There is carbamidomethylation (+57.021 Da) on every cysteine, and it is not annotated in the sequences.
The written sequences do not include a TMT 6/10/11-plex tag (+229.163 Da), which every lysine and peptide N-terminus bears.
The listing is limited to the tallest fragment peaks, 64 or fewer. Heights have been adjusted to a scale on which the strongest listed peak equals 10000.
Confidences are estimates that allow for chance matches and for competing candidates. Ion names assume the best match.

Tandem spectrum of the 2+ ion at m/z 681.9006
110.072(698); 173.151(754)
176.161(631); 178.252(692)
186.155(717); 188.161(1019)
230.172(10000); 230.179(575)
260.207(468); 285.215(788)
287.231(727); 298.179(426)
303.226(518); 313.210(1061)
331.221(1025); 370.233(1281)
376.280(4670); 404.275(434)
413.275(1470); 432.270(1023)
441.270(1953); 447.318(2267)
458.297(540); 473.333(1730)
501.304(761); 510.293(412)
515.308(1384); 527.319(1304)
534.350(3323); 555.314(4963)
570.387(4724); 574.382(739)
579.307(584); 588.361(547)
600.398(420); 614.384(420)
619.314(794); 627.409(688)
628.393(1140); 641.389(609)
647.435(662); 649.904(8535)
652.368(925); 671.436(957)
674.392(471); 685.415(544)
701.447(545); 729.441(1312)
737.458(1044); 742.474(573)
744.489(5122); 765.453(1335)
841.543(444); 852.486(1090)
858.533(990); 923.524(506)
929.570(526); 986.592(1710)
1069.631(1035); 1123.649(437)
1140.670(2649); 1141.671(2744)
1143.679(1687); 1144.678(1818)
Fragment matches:
* 376.280 = y1 +K
* 447.318 = y2 +A
* 534.350 = y3 +S
* 647.435 = y4 +L
* 744.489 = y5 +P
* 858.533 = y6 +N
* 929.570 = y7 +A
* 986.592 = y8 +G
* 619.314 = b4
* 370.233 = b2-CH4SO
* 441.270 = b3-CH4SO
* 555.314 = b4-CH4SO
* 652.368 = b5-CH4SO
* 765.453 = b6-CH4SO
* 852.486 = b7-CH4SO
* 923.524 = b8-CH4SO
* 649.904 = prec-CH4SO++
* 298.179 = int PLS
* 230.172 = intact tag
Proposed peptides:
- M[Oxidation]GANPLSAK	confident, 99%
Mods: oxidation on M1 | Calculated monoisotopic mass: 1361.7743 Da | Explained intensity: 53% | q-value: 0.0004 | Observed mass: 1361.787 Da | Stretches of unproven order: none

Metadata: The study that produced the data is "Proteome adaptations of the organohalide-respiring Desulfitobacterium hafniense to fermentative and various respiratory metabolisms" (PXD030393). Taxonomy: Desulfitobacterium hafniense DCB-2. Recorded for this sample: strain: DCB-2; material: cells; extract: OFF-Gel peptide fraction; fraction: 12. Proteolytic enzyme: trypsin. Peptides were fragmented with HCD and the spectra were recorded on Orbitrap Fusion Lumos.